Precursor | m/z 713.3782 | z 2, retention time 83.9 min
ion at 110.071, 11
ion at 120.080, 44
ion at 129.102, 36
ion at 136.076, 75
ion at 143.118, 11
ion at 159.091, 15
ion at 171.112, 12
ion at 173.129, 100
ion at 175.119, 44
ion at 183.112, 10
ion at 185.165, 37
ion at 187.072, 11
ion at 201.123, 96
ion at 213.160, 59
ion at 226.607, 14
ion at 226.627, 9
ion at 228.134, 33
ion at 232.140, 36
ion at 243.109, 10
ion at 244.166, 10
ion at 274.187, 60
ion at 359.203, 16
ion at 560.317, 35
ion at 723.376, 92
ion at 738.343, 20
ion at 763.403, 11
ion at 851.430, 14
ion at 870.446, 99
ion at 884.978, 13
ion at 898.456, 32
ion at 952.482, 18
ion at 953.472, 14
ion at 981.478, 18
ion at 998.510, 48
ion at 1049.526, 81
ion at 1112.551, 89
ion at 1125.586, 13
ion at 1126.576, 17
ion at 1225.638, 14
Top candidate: SLLNQFYSQIGR
ID confidence: 99%
Other candidates: none
Monoisotopic mass: 1424.7412 Da | Cleavages seen: 9 of 11 | Protein match: Uncharacterized protein (A0A3Q7E8E1) | Protein positions: 1306-1317 | Protein's organism: Solanum lycopersicum | Residues the ladder does not order: S1-L2, Q9-I10
Fragment assignments:
m/z 120.08: F immonium
m/z 136.08: Y immonium
m/z 143.12: IG-CO internal
m/z 171.11: IG internal
m/z 173.13: a2
m/z 175.12: y1
m/z 183.11: b2-H2O
m/z 201.12: b2
m/z 228.13: LN internal
m/z 232.14: y2
m/z 243.11: NQ internal
m/z 560.32: y5
m/z 723.38: y6
m/z 870.45: y7
m/z 953.47: b8
m/z 981.48: y8-NH3
m/z 998.51: y8
m/z 1112.55: y9
m/z 1225.64: y10

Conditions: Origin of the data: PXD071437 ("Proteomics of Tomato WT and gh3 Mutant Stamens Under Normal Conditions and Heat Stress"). The sample was prepared from Solanum lycopersicum. The proteins underwent trypsin digestion. MS used: Q Exactive.